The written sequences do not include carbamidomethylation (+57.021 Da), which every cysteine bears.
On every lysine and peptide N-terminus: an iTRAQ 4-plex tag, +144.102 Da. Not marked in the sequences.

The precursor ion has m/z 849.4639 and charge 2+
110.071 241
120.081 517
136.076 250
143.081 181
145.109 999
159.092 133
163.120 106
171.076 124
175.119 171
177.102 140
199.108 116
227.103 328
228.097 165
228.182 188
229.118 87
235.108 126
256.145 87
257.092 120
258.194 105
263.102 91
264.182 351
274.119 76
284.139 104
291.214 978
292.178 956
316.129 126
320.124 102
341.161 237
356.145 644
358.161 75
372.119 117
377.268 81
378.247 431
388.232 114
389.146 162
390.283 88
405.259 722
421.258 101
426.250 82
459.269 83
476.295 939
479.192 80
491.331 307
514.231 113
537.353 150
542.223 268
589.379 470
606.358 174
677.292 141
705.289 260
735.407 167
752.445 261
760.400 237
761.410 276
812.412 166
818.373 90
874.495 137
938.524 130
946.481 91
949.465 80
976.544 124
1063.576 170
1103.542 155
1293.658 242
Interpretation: FLPEEWYIANK, 99%
Formula: C77[13C]6H120N16[15N]2O20
Calculated mass: 1696.9068 Da
Organism: Mus musculus
Peaks accounted for: 145.11 tag ion; 291.21 y1; 292.18 b1; 476.30 y3; 405.26 b2; 356.15 internal PEE; 120.08 F immonium; 589.38 y4; 264.18 a1; 227.10 internal PE; 542.22 internal PEEW; 752.45 y5; 705.29 internal PEEWY; 136.08 Y immonium; 1293.66 b9; 760.40 b5; 735.41 y5-NH3; 159.09 W immonium; 938.52 y6; 316.13 internal EW; 199.11 internal PE-CO; 388.23 y2-NH3; 946.48 b6; 818.37 internal PEEWYI; 459.27 y3-NH3; 377.27 a2; 479.19 internal EWY

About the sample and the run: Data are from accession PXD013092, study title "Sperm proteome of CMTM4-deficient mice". Material from Mus musculus was analysed. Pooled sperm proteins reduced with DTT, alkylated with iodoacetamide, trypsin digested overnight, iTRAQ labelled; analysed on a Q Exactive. The sample: material: sperm; itraq mix: Cmtm4 knockout and wild type. Digestion of the proteins employed trypsin. These spectra were measured on Q Exactive.